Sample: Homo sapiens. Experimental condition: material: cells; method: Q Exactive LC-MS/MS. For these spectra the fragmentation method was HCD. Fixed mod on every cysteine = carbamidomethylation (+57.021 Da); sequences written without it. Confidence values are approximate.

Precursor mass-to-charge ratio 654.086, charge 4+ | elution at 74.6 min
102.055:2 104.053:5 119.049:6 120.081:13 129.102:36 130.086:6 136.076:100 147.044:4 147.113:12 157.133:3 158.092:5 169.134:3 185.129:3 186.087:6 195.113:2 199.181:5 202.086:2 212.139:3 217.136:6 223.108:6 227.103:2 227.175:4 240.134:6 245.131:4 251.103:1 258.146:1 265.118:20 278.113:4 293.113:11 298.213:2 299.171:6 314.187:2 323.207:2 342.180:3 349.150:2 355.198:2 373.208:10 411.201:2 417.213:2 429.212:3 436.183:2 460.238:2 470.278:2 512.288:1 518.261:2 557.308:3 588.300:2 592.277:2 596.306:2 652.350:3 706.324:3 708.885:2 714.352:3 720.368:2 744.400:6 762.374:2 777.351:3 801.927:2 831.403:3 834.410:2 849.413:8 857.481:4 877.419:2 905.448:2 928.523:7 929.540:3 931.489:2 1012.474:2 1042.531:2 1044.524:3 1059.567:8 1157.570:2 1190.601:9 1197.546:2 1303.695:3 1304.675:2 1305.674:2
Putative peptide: YEKPPFSYNALIMMAIRQSPEK
P(correct): 0.99
Not ruled out: none
Modified residues: none; Chemical formula: C119H185N29O33S2; Theoretical neutral mass: 2612.3131 Da; Intensity explained: 86%; Taxon: Homo sapiens
Fragment annotation: 102.055 (E immonium), 104.053 (M immonium), 120.081 (F immonium), 129.102 (y1-H2O), 130.086 (y1-NH3), 136.076 (Y immonium), 147.113 (y1), 157.133 (int(AL-CO)), 158.092 (int(NA-CO)), 185.129 (int(AL)), 186.087 (int(NA)), 195.113 (int(PP)), 199.181 (int(LI-CO)), 217.136 (int(IM-CO)), 223.108 (int(SY-CO)), 227.103 (int(PE)), 227.175 (int(LI)), 245.131 (int(IM)), 251.103 (int(SY)), 258.146 (y2-H2O), 265.118 (a2), 278.113 (int(YN)), 293.113 (b2), 298.213 (int(ALI)), 299.171 (int(NAL)), 323.207 (int(KPP)), 342.180 (int(PPF)), 349.150 (int(YNA)), 355.198 (y3-H2O), 373.208 (y3), 429.212 (int(PPFS)), 436.183 (int(SYNA)), 460.238 (y4), 470.278 (int(KPPF)), 518.261 (b4), 588.300 (y5), 592.277 (int(PPFSY)), 652.350 (y11++), 706.324 (int(PPFSYN)), 708.885 (y12++), 744.400 (y6), 762.374 (b6), 831.403 (b7-H2O), 834.410 (b14-H2O++), 849.413 (b7), 857.481 (y7), 928.523 (y8), 1012.474 (b8), 1042.531 (y9-NH3), 1059.567 (y9), 1190.601 (y10), 1197.546 (b10), 1303.695 (y11)